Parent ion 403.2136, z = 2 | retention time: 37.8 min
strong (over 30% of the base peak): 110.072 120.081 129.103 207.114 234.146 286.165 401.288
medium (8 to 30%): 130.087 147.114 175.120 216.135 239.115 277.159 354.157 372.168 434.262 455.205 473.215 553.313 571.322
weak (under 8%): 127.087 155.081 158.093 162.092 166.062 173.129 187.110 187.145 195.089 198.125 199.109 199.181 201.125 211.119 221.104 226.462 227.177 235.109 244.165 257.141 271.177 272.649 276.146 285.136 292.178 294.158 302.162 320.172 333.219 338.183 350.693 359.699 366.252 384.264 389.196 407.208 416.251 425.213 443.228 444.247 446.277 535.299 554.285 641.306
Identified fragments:
147.114,y_1
234.146,y_2
434.262,y_4
571.322,y_5
286.165,y_5²⁺
359.699,y_6²⁺
235.109,b_2
372.168,b_3
473.215,b_4
129.103,y_1-H2O
130.087,y_1-NH3
216.135,y_2-H2O
416.251,y_4-H2O
553.313,y_5-H2O
277.159,y_5-H2O²⁺
350.693,y_6-H2O²⁺
354.157,b_3-H2O
455.205,b_4-H2O
641.306,b_6-H2O
207.114,a_2
173.129,int TV-CO
187.110,int VS
201.125,int TV
211.119,int HT-CO
221.104,int HT-H2O
239.115,int HT
257.141,int FH-CO
285.136,int FH
320.172,int HTV-H2O
338.183,int HTV
425.213,int HTVS
110.072,Imm-H
120.081,Imm-F
Best candidate: SFHTVSK (confidence 0.99)
Mass error: -0.4 ppm
Share of listed intensity explained: 76%
Backbone bonds with an ion: 6 of 6
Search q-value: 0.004
Observed mass: 804.413 Da

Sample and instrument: Digested with trypsin. Fragmentation mode: HCD.